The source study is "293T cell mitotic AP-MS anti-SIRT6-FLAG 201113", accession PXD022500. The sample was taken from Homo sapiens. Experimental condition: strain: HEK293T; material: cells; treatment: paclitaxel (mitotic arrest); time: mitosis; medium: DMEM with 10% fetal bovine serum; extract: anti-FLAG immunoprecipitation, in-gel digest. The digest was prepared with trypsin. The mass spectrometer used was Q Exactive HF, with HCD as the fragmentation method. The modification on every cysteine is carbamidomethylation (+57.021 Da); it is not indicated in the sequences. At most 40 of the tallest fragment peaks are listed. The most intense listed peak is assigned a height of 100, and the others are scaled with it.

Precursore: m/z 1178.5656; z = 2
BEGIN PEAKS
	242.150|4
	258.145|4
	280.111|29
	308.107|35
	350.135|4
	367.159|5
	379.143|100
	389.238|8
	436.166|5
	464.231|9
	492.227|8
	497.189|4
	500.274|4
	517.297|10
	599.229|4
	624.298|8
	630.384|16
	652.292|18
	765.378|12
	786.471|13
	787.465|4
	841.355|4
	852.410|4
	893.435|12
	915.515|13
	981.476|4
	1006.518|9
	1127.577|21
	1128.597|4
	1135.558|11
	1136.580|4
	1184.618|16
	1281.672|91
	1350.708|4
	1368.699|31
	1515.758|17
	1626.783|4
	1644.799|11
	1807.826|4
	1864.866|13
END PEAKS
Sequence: CFAIGYEFSPGPDEGVIQLEK (0.99)
Modified residues: only the fixed ones
Precursor error: +3.1 ppm
Explained intensity: 75%
Bond coverage: 13 of 20
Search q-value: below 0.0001
Organism: Homo sapiens
Neutral mass: 2355.117 Da
What each peak is: 389.238 y3, 517.297 y4, 630.384 y5, 786.471 y7, 915.515 y8, 1184.618 y11, 1281.672 y12, 1368.699 y13, 1515.758 y14, 1644.799 y15, 308.107 b2, 379.143 b3, 492.227 b4, 841.355 b7, 258.145 y2-H2O, 500.274 y4-NH3, 1626.783 y15-H2O, 280.111 a2, 464.231 a4, 242.150 internal IQ, 350.135 internal GYE, 367.159 internal PGPD